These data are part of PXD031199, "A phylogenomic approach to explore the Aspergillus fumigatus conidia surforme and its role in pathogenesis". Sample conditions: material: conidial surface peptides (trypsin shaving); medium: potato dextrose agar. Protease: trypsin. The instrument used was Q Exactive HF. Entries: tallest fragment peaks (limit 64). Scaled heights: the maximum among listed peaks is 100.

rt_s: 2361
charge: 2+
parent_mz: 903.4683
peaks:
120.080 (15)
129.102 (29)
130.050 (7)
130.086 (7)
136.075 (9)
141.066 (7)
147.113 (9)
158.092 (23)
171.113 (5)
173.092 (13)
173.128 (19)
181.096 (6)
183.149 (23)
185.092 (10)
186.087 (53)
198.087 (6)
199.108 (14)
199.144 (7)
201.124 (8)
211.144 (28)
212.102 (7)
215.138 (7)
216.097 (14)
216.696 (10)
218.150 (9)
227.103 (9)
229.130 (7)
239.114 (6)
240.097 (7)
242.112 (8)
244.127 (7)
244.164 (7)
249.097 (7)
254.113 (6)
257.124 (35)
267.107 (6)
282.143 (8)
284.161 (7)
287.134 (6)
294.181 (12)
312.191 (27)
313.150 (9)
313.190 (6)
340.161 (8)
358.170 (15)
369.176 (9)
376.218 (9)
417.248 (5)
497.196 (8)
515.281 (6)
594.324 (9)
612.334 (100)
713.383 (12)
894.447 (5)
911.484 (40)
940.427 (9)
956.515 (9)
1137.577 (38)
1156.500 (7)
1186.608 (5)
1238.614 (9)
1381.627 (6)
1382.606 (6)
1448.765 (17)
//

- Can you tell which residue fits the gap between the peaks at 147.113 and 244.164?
  The gap comes to 97.051. The residue that fits is proline (P), residue mass 97.053.

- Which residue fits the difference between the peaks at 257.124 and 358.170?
  Here the gap is 101.046, a match for threonine (T) with its residue mass of 101.048.

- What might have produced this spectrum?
  NAATPLTPEPTTPPSSPK
Confidence in the match: 99%

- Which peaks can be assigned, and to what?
  129.102	y1-18
130.086	y1-17
147.113	y1
158.092	a2
171.113	int TP-28
173.092	int AT
181.096	int TP-18
183.149	int PL-28
185.092	int PS
186.087	b2
199.108	int TP
211.144	int PL
215.138	int LT
227.103	int PE
229.130	a3
239.114	b3-18
240.097	b3-17
244.127	int AAT
244.164	y2
257.124	b3
282.143	int PPS
294.181	int TPL-18
312.191	int TPL
313.190	y3-18
340.161	b4-18
358.170	b4
369.176	int PPSS
515.281	y5
594.324	y6-18
612.334	y6
713.383	y7
911.484	y9
1137.577	y11
1238.614	y12
1448.765	y14

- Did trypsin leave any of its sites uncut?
  None.

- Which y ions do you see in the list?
  y1, y2, y5, y6, y7, y9, y11, y12 and y14.

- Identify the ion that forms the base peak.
  m/z 612.334 = y6; the last 6 residues (PPSSPK), charge 1+.